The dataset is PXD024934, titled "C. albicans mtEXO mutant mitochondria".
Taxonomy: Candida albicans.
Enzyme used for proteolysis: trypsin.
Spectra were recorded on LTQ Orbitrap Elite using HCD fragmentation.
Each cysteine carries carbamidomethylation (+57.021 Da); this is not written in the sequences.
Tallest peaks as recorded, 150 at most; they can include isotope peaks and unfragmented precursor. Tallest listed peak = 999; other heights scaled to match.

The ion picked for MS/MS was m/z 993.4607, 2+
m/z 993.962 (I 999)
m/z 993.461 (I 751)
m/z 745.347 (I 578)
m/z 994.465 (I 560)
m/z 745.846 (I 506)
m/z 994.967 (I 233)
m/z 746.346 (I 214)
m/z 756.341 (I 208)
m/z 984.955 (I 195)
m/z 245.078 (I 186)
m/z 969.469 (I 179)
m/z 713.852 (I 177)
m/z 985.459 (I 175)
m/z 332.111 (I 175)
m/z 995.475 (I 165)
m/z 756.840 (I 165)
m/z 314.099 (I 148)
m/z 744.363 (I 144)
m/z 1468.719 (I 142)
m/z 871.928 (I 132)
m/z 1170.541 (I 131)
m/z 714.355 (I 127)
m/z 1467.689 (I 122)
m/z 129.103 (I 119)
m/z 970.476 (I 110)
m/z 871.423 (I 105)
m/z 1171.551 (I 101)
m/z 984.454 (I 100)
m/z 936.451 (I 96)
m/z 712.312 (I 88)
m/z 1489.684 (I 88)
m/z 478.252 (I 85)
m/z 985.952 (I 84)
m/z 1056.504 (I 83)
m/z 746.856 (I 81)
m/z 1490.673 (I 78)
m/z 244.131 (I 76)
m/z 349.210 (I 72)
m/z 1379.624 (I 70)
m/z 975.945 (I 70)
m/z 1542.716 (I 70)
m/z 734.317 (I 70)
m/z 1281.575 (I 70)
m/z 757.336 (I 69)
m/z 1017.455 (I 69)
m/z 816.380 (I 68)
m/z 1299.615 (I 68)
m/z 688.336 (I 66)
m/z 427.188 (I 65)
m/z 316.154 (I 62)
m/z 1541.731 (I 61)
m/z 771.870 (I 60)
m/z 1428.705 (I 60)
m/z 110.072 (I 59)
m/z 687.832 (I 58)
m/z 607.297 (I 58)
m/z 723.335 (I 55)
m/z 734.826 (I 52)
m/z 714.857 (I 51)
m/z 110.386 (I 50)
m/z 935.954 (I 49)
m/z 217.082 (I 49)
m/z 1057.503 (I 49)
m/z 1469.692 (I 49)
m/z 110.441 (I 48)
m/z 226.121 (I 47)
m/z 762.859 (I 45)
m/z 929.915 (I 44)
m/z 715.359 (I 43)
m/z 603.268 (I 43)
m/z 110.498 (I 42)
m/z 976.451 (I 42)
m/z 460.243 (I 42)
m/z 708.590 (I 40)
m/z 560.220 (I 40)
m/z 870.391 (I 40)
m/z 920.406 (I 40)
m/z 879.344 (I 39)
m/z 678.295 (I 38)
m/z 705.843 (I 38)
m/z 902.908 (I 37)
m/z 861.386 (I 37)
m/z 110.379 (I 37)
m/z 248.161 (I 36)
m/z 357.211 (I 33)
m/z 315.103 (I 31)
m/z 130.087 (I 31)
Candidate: DESIDKQNSPQHEETTK
Confidence in the match: 0.99
Lower-ranked matches: nothing close
Molecular formula: C80H128N24O35
Theoretical neutral mass: 1984.8974 Da
Bonds covered: 14 of 16
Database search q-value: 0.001
From protein: Copper transport protein CTR1 (CTR1, Q59NP1)
Residues: 157-173
Protein's organism: Candida albicans
Residues the ladder does not order: K6-Q7, P10-Q11
Marked peaks: 110.072 is imm H | 129.103 is y1-H2O | 130.087 is y1-NH3 | 217.082 is a2 | 226.121 is internal PQ | 244.131 is internal DK | 245.078 is b2 | 248.161 is y2 | 314.099 is b3-H2O | 315.103 is b3-H2O isotope | 316.154 is internal SID | 332.111 is b3 | 349.210 is y3 | 427.188 is b4-H2O | 460.243 is y4-H2O | 478.252 is y4 | 560.220 is b5 | 607.297 is y5 | 713.852 is y12(2+) | 714.355 is y12(2+) isotope | 714.857 is y12(2+) 2nd isotope | 715.359 is y12(2+) 3rd isotope | 744.363 is y6 | 762.859 is y13-NH3(2+) | 816.380 is b7 | 861.386 is b15-NH3(2+) | 871.423 is y15(2+) | 871.928 is y15(2+) isotope | 920.406 is b16(2+) | 935.954 is y16(2+) | 936.451 is y16(2+) isotope | 969.469 is y8 | 970.476 is y8 isotope | 984.454 is p-H2O(2+) | 984.955 is p-NH3(2+) | 985.459 is p-NH3(2+) isotope | 985.952 is p-NH3(2+) 2nd isotope | 993.461 is p(2+) | 993.962 is p(2+) isotope | 994.465 is p(2+) 2nd isotope | 994.967 is p(2+) 3rd isotope | 1017.455 is b9 | 1056.504 is y9 | 1057.503 is y9 isotope | 1170.541 is y10 | 1171.551 is y10 isotope | 1281.575 is y11-NH3 | 1379.624 is b12 | 1541.731 is y13